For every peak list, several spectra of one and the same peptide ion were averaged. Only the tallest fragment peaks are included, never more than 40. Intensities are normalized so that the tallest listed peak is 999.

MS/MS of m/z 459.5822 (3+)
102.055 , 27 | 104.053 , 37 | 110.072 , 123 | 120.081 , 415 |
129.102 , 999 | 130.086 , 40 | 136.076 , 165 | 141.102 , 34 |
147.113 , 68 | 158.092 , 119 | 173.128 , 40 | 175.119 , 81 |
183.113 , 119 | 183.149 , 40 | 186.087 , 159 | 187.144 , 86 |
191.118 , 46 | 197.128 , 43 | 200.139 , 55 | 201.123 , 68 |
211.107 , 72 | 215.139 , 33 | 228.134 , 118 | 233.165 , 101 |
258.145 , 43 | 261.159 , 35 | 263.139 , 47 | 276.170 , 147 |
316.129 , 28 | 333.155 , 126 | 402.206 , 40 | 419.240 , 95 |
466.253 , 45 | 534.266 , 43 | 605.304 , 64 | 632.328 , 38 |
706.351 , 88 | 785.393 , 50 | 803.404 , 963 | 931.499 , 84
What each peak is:
263.139: y2+
419.240: y3+
534.266: y4+
605.304: y5+
706.351: y6+
803.404: y7+
402.206: y7++
931.499: y8+
466.253: y8++
632.328: y11++
228.134: b2+
785.393: y7-H2O+
211.107: b2-NH3+
200.139: a2+
158.092: internal NA-CO
186.087: internal NA
276.170: internal FK
333.155: internal NAF
120.081: F immonium
Possible peptides:
* INAFKPTADRPF (confidence 0.99)
Mods: none | Elemental formula: C64H97N17O17 | Bond coverage: 9 of 11 | Species: Escherichia coli | Residues the ladder does not order: A3-F4, P11-F12

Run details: Organism: Escherichia coli. The method of fragmentation was HCD.